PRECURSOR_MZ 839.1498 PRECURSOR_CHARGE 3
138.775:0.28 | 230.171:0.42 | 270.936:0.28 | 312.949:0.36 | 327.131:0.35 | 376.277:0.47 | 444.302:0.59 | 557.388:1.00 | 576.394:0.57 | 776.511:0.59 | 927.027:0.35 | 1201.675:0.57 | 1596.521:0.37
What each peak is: intact tag (230.171) | internal PDN (327.131) | y1 (376.277) | b2 (444.302) | b3 (557.388) | y3 (576.394) | y5 (776.511) | b9 (1201.675)
Proposed peptides: {"[TMT6plex]-TILSNQTVDIPDNVTVSLK[TMT6plex]": "90%"}
PTMs: a TMT 6/10/11-plex tag on the N-terminus and a TMT 6/10/11-plex tag on K19
Elemental formula: C105[13C]8H193N25[15N]2O36
Theoretical neutral mass: 2514.4311 Da
Precursor mass error: -1.4 ppm
Explained intensity: 74%
Cleavages seen: 6 of 18
Source protein: Large ribosomal subunit protein uL6 (rpl9, Q6DRM3)
Species: Danio rerio
Residues the ladder does not order: T1-I2, S4-D9, I10-V14, T15-V16, S17-L18

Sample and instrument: The material is from Danio rerio. Sample details: material: testis; time: 21 days exposure. Digestion was done with trypsin. Instrument for these spectra: Q Exactive.